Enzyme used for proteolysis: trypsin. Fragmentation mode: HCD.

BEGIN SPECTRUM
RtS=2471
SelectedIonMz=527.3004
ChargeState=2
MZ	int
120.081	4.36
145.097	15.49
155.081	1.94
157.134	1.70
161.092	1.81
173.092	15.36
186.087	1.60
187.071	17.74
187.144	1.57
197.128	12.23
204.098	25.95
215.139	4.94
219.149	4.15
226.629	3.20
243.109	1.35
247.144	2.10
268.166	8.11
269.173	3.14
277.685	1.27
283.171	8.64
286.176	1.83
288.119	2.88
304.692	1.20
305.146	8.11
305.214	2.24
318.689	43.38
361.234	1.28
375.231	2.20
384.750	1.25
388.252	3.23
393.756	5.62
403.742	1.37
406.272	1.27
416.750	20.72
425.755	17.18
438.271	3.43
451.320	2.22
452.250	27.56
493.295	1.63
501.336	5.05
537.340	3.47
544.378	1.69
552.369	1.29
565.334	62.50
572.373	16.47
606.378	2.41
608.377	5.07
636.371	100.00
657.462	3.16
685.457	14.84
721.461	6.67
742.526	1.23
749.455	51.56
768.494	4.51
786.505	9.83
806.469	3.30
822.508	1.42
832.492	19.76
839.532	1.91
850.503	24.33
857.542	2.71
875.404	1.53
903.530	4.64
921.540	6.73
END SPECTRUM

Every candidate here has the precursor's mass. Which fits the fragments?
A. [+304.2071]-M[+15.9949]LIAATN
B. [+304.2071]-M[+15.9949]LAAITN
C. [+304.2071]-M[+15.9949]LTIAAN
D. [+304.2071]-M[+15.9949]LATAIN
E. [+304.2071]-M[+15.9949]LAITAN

Option E.

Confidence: high, 99%
Ion assignments: 204.098: y2, 305.146: y3, 452.250: b1, 565.334: b2, 636.371: b3, 749.455: b4, 850.503: b5, 921.540: b6, 186.087: y2-H2O, 187.071: y2-NH3, 288.119: y3-NH3, 501.336: b2-CH4SO, 572.373: b3-CH4SO, 685.457: b4-CH4SO, 786.505: b5-CH4SO, 832.492: b5-H2O, 857.542: b6-CH4SO, 903.530: b6-H2O, 537.340: a2, 608.377: a3, 721.461: a4, 822.508: a5, 145.097: TA-CO internal, 155.081: TA-H2O internal, 173.092: TA internal, 187.144: IT-CO internal, 197.128: IT-H2O internal, 215.139: IT internal, 268.166: AIT-H2O internal, 286.176: AIT internal, 305.214: cleaved tag